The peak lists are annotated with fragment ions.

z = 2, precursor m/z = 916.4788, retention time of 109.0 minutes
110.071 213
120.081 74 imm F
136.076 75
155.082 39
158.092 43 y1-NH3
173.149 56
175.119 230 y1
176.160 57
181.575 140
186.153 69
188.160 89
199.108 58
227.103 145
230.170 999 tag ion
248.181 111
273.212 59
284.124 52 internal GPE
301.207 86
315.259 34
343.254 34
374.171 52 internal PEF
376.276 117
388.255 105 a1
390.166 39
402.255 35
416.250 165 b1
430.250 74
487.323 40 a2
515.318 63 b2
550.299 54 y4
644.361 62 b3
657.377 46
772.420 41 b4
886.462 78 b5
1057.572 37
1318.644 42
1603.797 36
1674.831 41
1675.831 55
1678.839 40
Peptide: (+229.16)-WVEQNLGPEFVER
Reliability: 0.99
Could also be: -
PTMs: a TMT 6/10/11-plex tag on the N-terminus
Formula: C81[13C]4H127N20[15N]O24
Error: -2.0 ppm
Bonds covered: 7 of 12
Source protein: 5'(3')-deoxyribonucleotidase, cytosolic type (Nt5c, Q9JM14)
Species: Mus musculus
Order taken from the database: L6-E9, F10-E12

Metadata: Origin (species): Mus musculus. Recorded for this sample: strain: C57BL/6J background; material: hippocampus; time: postnatal day 20; extract: total proteome (phospho-enrichment flow-through), high-pH reversed-phase fraction; tmt mix: 5 control and 5 Ndr1/2 double knockout hippocampi; fraction: high-pH fraction 4. The digest was prepared with trypsin. Instrument: Orbitrap Eclipse (fragmentation by HCD).